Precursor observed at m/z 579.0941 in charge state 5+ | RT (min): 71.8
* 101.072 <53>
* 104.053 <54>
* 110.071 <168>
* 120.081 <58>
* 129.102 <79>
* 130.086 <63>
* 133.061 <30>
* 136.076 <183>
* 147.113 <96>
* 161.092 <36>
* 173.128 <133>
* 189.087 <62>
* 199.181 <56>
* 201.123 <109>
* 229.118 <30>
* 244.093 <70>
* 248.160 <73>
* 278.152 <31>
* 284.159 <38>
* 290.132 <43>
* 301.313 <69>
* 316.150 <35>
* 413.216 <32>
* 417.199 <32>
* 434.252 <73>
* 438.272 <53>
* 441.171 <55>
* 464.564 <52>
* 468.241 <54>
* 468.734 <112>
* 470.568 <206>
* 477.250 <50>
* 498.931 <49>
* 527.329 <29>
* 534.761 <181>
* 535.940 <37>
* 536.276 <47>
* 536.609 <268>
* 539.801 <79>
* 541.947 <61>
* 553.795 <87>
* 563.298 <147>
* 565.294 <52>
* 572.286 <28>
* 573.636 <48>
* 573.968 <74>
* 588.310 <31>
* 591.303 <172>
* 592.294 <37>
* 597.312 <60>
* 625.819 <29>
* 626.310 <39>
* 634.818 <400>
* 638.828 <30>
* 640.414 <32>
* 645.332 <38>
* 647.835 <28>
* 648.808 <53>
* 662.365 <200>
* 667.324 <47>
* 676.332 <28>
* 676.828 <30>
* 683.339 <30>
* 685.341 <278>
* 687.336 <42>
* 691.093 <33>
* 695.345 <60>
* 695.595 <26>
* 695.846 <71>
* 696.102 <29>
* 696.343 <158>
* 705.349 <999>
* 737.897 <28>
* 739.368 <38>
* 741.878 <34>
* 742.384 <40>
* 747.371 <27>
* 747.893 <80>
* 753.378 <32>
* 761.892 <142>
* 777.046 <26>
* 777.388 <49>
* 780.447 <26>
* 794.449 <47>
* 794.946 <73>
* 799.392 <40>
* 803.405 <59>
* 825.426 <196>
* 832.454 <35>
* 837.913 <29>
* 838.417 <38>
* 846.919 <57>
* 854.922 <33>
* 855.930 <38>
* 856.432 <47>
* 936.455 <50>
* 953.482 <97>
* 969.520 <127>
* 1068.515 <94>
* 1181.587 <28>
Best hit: LLRFQSSHHSTDITSLDQYVERMK - 99%
Modifications: none; Calculated mass: 2890.4396 Da; Backbone bonds with an ion: 17 of 23; Protein: Endoplasmin (Hsp90b1, P08113); Location: 509-532; Protein's organism: Mus musculus; Precursor neutral mass: 2890.434 Da
Annotation: b12++ = 705.349, y10++ = 634.818, y11++ = 685.341, b12+++ = 470.568, y5 = 662.365, y6 = 825.426, imm. Y = 136.076, y8++ = 534.761, y9++ = 591.303, imm. H = 110.071, b12-H2O++ = 696.343, y4 = 563.298, b13++ = 761.892, int. SL-CO = 173.128, b8 = 969.520, y7-NH3++ = 468.734, int. SL = 201.123, y7 = 953.482, y1 = 147.113, y8 = 1068.515, b9++ = 553.795, y1-H2O = 129.102, y3 = 434.252, int. DQ = 244.093, y1-NH3 = 130.086, int. ST = 189.087, b14+++ = 541.947, b10++ = 597.312, b14-H2O++ = 803.405, imm. F = 120.081, b15-H2O++ = 846.919, a2 = 199.181, int. HSTD = 441.171, imm. M = 104.053, y7-H2O++ = 468.241, imm. Q = 101.072, y7-NH3 = 936.455, y7++ = 477.250, b15++ isotope = 856.432, y17+++ = 687.336, y13++ = 799.392, y12++ isotope = 742.384, y10-NH3++ = 626.310, b15++ = 855.930, y5-NH3 = 645.332, int. ST-CO = 161.092, int. SLD = 316.150, b7 = 832.454, y12++ = 741.878, y6++ = 413.216, b13-NH3++ = 753.378, int. STDI = 417.199, y2 = 278.152, b10-H2O++ = 588.310, int. DI = 229.118, y11-NH3++ = 676.828, b11-H2O++ = 638.828, y10-H2O++ = 625.819, y9 = 1181.587, b11++ = 647.835, y11-H2O++ = 676.332, b20+++ = 777.046

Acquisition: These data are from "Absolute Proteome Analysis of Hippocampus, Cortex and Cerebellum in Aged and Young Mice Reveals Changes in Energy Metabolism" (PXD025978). The sample analysed here came from Mus musculus. Experimental condition: strain: C57BL/10J; extract: SDS lysate, MED FASP LysC and trypsin digest. Digestion enzyme: trypsin. The instrument in this experiment was Q Exactive HF; ions were fragmented by HCD.